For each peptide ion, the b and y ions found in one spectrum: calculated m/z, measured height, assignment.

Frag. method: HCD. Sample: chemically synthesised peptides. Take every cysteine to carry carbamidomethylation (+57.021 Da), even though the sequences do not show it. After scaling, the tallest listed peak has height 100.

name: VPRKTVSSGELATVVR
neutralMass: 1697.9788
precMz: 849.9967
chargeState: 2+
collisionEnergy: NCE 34
masses: [175.119,353.230,481.325,521.288,577.830,613.349,658.425,663.872,673.886,713.407,751.936,800.462,844.489,931.521,1018.553,1041.569,1117.621,1218.669,1225.690,1346.764]
heights: [100,33,8,17,25,25,33,17,8,8,33,42,17,17,50,25,33,50,8,50]
assignment: ["y1","b3","b4","b10^2+","b11^2+","b12^2+","y6","b13^2+","y13^2+","b14^2+","y14^2+","y15^2+","y8","y9","y10","b10","y11","y12","b12","y13"]

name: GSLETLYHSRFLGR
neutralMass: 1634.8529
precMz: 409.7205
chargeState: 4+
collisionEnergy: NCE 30
masses: [145.061,175.119,232.140,291.500,324.701,345.224,345.854,368.217,383.549,417.232,436.746,492.293,518.278,574.820,625.344,689.865]
heights: [13,11,4,11,3,2,10,31,7,11,76,7,100,52,88,38]
assignment: ["b2","y1","y2","y7^3+","y5^2+","y3","y8^3+","y6^2+","y9^3+","y10^3+","y7^2+","y4","y8^2+","y9^2+","y10^2+","y11^2+"]

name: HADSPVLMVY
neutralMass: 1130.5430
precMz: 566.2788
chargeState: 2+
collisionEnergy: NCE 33
masses: [182.081,209.103,254.611,281.150,304.145,324.130,360.687,411.162,426.208,508.215,607.283,720.367,851.408,950.476]
heights: [22,4,3,17,4,3,11,9,1,2,54,100,61,6]
assignment: ["y1","b2","b5^2+","y2","b6^2+","b3","b7^2+","b4","b8^2+","b5","b6","b7","b8","b9"]

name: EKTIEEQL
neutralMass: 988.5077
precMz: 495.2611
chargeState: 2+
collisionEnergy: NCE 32
masses: [132.102,258.145,260.160,359.193,365.685,389.203,472.277,518.246,601.319,730.362,858.420,860.472]
heights: [100,33,19,23,3,5,18,3,26,27,17,3]
assignment: ["y1","b2","y2","b3","b6^2+","y3","b4","y4","b5","b6","b7","y7"]

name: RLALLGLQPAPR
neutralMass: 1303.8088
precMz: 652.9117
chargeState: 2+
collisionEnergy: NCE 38
masses: [175.119,270.192,272.172,369.255,440.262,454.314,567.398,568.320,624.419,681.404,737.503,851.510,865.562,964.594,1033.652,1035.631,1148.715]
heights: [62,15,38,15,46,15,23,8,62,8,54,46,100,23,46,69,69]
assignment: ["y1","b2","y2","b7^2+","y4","b4","b5","y5","b6","y6","b7","y8","b8","y9","b10","y10","y11"]

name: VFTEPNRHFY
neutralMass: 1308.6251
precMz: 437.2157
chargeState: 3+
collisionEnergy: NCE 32
masses: [182.081,247.144,329.150,368.680,417.206,466.208,481.728,532.251,605.786,622.310,736.353,833.405,962.448,1063.496]
heights: [17,5,14,1,54,5,4,9,9,4,14,100,13,6]
assignment: ["y1","b2","y2","y5^2+","y6^2+","y3","y7^2+","y8^2+","y9^2+","y4","y5","y6","y7","y8"]

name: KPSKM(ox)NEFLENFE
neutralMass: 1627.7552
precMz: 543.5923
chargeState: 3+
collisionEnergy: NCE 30
masses: [148.060,226.155,295.129,313.187,416.205,489.739,546.281,610.803,667.824,741.358,831.403,978.471,1091.555]
heights: [92,7,27,2,3,26,48,35,100,19,3,3,2]
assignment: ["y1","b2","y2","b3","b7^2+","b8^2+","b9^2+","b10^2+","b11^2+","b12^2+","b7","b8","b9"]

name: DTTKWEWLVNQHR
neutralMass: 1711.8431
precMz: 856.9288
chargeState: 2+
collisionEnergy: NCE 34
masses: [175.119,217.082,312.178,440.236,554.279,632.304,653.348,698.368,761.346,766.432,799.415,952.511,1081.554,1267.633]
heights: [100,14,6,8,31,20,35,10,17,31,21,51,56,43]
assignment: ["y1","b2","y2","y3","y4","b5","y5","y10^2+","b6","y6","y12^2+","y7","y8","y9"]